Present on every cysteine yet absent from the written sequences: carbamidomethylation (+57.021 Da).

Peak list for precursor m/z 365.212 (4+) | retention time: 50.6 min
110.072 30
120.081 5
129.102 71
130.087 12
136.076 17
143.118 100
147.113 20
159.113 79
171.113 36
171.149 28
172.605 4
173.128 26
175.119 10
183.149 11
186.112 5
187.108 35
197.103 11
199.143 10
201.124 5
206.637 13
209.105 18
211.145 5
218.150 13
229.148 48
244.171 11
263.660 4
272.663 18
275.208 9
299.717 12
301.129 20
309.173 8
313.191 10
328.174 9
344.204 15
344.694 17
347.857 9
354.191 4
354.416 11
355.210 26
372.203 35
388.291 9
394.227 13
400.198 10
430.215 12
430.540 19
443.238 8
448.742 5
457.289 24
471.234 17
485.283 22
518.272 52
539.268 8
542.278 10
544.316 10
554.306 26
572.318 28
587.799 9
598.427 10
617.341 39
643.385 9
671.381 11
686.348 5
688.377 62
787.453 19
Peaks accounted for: y1+ 147.113, y2+ 218.150, y3+ 355.210, y4+ 518.272, y5+ 617.341, y5++ 309.173, y6+ 688.377, y6++ 344.694, y7+ 787.453, y7++ 394.227, b4+ 372.203, b5+ 485.283, b6+ 572.318, b7+ 671.381, y1-H2O+ 129.102, y1-NH3+ 130.087, y2-NH3+ 201.124, b2-NH3+ 197.103, b4-H2O+ 354.191, b6-H2O+ 554.306, a4+ 344.204, a5+ 457.289, a6+ 544.316, a7+ 643.385, int VYH 400.198, int AVYH 471.234, imm(H) 110.072, imm(Y) 136.076
Best hit: GRGTLSVVAVYHAK
How sure: confident, 99%
Monoisotopic mass: 1456.8150 Da
Explained intensity: 49%
Measured neutral mass: 1456.819 Da
Order not shown by the fragments: G1-T4

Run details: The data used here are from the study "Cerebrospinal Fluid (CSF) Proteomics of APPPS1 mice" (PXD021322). Source species: Mus musculus. The study explores proteome changes in the cerebrospinal fluid of APPPS1 transgenic mice, a model of β-amyloidosis, across age and disease. The aim is to relate cerebrospinal fluid protein changes to disease-state microglia signatures. Experimental condition: material: cerebrospinal fluid; time: adult. The proteins were cleaved with trypsin. How were the spectra acquired? On Q Exactive, using HCD.